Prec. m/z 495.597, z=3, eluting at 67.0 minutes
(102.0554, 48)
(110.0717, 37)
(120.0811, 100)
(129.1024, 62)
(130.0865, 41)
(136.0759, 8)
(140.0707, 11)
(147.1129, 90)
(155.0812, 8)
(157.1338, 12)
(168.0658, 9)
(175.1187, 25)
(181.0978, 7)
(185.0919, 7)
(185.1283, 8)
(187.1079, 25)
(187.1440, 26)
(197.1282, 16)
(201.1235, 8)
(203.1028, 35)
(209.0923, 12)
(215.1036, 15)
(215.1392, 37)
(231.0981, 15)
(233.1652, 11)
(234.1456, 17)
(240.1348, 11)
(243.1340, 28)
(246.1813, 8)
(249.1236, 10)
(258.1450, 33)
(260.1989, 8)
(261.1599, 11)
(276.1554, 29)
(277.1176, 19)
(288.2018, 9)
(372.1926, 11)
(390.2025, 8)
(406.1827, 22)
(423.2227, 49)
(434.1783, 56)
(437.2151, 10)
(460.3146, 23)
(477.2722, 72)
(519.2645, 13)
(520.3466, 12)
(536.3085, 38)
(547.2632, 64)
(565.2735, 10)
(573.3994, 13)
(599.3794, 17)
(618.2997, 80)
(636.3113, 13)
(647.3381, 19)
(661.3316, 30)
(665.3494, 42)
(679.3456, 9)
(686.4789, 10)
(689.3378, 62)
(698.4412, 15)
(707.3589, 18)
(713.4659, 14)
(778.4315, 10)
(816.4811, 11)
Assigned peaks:
mz,ion
102.0554,a1
110.0717,imm. H
120.0811,imm. F
129.1024,y1-H2O
130.0865,y1-NH3
147.1129,y1
157.1338,LA-CO internal
185.1283,LA internal
215.1392,IE-CO internal
233.1652,IF-CO internal
243.1340,IE internal
249.1236,FE-CO internal
258.1450,y2-H2O
261.1599,IF internal
276.1554,y2
277.1176,FE internal
372.1926,EIF-H2O internal
390.2025,EIF internal
423.2227,y3
434.1783,b4-H2O
536.3085,y4
547.2632,b5-H2O
565.2735,b5
618.2997,b6-H2O
636.3113,b6
647.3381,y5-H2O
661.3316,b12-NH3²⁺
665.3494,y5
689.3378,b7-H2O
778.4315,y6
Leading candidate: EANHLAAIEIFEK, probability 99%
PTMs: none; Intensity explained: 66%; Backbone bonds with an ion: 8 of 12; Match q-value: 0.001; Organism: Homo sapiens; Neutral mass: 1483.769 Da

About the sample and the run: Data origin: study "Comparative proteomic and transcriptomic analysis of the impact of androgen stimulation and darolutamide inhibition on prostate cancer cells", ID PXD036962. This one is from Homo sapiens. Sample details: strain: VCaP; material: prostate cancer cell line. The protease here was trypsin. MS2 spectra: HCD, acquired on Q Exactive Plus.